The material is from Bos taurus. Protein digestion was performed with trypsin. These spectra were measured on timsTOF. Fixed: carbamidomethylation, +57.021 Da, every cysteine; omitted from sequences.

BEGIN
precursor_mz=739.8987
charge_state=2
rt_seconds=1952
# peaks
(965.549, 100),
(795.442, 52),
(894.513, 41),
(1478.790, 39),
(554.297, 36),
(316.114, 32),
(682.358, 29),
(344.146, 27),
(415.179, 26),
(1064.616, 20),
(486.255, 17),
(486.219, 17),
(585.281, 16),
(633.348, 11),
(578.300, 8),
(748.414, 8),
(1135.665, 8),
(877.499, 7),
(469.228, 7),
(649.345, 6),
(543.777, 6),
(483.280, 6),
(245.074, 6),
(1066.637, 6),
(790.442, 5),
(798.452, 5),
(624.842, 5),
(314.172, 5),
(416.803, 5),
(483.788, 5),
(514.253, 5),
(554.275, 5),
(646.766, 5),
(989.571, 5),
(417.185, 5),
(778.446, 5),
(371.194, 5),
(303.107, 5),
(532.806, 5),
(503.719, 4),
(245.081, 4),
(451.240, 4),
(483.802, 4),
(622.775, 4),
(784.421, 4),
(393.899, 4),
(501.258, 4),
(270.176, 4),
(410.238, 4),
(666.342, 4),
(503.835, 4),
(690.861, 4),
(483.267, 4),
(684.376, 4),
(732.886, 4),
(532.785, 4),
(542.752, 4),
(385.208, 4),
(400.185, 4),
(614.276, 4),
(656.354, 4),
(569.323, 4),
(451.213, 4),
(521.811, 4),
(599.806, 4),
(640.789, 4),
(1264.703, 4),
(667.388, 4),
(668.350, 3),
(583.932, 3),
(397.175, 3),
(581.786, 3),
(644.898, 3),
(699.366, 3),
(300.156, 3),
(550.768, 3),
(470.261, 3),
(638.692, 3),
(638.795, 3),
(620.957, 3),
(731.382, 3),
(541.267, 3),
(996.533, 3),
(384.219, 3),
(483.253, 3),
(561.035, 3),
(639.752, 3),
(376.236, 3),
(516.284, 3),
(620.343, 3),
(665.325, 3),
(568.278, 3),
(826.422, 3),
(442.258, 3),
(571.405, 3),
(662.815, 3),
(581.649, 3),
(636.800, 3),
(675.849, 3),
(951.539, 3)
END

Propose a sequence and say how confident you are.
VDEAVAVLQAHQAK
Probability correct: 99%

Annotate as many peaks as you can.
y9 (965.55) | y7 (795.44) | y8 (894.51) | precursor (1478.79) | y5 (554.30) | int(DEA) (316.11) | y6 (682.36) | b3 (344.15) | b4 (415.18) | y10 (1064.62) | a5 (486.26) | b6 (585.28) | y11 (1135.67) | y8-NH3 (877.50) | y9^2 (483.28) | int(DE) (245.07) | b5 (514.25) | int(EAVA) (371.19) | y10^2 (532.81) | b7-H2O (666.34) | y4 (483.27) | y12 (1264.70) | b4-H2O (397.18) | int(EAV) (300.16) | precursor-NH3^2 (731.38) | b10 (996.53) | y6-NH3 (665.33)

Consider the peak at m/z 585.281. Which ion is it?
The ion at m/z 585.281 is b6, corresponding to the first 6 residues (VDEAVA), charge 1+.

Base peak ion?
The signal at m/z 965.549 corresponds to y9, namely the last 9 residues (AVLQAHQAK), charge 1+.

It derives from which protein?
Polyadenylate-binding protein 1 (PABPC1, P61286), residues 607 to 620; number of other genes with the same peptide: 1.

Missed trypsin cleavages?
No missed cleavages.